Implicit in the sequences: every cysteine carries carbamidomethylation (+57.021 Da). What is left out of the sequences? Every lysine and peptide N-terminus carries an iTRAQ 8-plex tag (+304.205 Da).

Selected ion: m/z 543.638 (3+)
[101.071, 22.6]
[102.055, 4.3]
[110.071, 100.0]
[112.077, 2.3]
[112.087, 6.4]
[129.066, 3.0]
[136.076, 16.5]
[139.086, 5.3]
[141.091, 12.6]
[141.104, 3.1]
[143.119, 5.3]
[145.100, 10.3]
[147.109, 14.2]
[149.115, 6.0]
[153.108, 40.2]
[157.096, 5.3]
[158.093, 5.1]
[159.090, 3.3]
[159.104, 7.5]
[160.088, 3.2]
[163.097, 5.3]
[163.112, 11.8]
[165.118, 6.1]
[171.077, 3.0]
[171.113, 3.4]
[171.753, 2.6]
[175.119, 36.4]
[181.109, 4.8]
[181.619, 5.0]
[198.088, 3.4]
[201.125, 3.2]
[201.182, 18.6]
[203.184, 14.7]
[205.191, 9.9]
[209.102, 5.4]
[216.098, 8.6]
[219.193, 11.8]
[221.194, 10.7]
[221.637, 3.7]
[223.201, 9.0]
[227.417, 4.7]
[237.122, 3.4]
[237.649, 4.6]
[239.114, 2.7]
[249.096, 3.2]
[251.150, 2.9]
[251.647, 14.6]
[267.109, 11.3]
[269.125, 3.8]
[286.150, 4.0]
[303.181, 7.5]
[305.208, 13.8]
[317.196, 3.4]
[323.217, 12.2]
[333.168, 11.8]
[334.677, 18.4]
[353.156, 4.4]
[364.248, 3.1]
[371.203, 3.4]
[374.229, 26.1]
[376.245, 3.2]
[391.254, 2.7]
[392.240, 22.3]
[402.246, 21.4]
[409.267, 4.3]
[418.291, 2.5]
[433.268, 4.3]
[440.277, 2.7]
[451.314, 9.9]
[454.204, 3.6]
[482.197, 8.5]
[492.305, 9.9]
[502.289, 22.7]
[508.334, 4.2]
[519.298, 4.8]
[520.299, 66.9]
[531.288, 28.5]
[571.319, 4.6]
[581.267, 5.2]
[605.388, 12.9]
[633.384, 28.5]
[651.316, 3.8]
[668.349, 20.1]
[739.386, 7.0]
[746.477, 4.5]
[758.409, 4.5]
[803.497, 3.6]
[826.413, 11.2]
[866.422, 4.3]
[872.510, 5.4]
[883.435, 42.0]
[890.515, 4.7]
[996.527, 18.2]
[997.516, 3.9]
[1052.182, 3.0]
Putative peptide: SQLLGSAHEVQR
Confidence in the match: 0.99
Chemical formula: C62[13C]7H117N22[15N]O22 | Share of listed intensity explained: 58% | Bonds covered: 11 of 11 | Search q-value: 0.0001 | Precursor neutral mass: 1627.892 Da | Order not shown by the fragments: none
Peak assignments: Imm-Q 101.071, Imm-E 102.055, Imm-H 110.071, Imm-R-17 112.087, int. LG-28 143.119, y1-17 158.093, int. LG 171.113, y1 175.119, int. AH-28 181.109, int. GSA-18 198.088, int. AH 209.102, int. GSA 216.098, int. HE-28 239.114, int. HE-18 249.096, int. HE 267.109, y2-17 286.150, y2 303.181, y5^2 334.677, int. GSAH 353.156, a1 364.248, b1 392.240, y3 402.246, a2 492.305, b2-18 502.289, b2 520.299, y4 531.288, a3 605.388, b3 633.384, y5-17 651.316, y5 668.349, y6 739.386, b4 746.477, b5 803.497, y7 826.413, y8-17 866.422, b6-18 872.510, y8 883.435, b6 890.515, y9 996.527

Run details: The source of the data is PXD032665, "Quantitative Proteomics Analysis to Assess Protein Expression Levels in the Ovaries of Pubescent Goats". The material is from Capra hircus. The enzyme used for digestion was trypsin. The measurements were made on Q Exactive HF.